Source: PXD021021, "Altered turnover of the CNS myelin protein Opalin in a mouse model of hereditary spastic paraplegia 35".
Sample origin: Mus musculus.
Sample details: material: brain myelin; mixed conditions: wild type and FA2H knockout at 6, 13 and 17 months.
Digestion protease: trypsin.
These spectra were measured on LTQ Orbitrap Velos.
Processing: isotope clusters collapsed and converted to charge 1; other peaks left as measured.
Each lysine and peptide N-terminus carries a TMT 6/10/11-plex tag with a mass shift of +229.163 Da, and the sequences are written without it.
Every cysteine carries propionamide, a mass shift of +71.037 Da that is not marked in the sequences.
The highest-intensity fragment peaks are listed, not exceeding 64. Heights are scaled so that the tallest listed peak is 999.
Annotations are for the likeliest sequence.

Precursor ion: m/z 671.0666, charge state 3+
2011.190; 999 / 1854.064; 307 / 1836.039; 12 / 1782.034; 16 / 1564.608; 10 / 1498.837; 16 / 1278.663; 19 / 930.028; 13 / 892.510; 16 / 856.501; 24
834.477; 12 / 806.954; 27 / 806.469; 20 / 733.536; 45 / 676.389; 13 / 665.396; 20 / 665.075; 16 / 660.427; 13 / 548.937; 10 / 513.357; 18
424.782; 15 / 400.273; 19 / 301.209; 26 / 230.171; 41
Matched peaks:
ion	m/z
intact tag	230.171
b1	301.209
b2	400.273
y3(2+)	424.782
b3	513.357
b4	660.427
precursor-NH3(3+)	665.396
y7(2+)	676.389
y2	733.536
y9(2+)	806.469
b5	834.477
b9	1278.663
y8	1498.837
precursor	2011.190
Sequence: AVLFCLSEDKK, probability 0.90
Modifications: only the fixed ones
Molecular formula: C83[13C]12H158N17[15N]3O24S
Calculated monoisotopic mass: 2010.1792 Da
Precursor mass error: -0.6 ppm
Bonds covered: 7 of 10
From protein: Cofilin-1 (Cfl1, P18760)
Location: 35-45
Protein's organism: Mus musculus
Observed mass: 2010.178 Da
Residues whose order the peaks leave open: L6-E8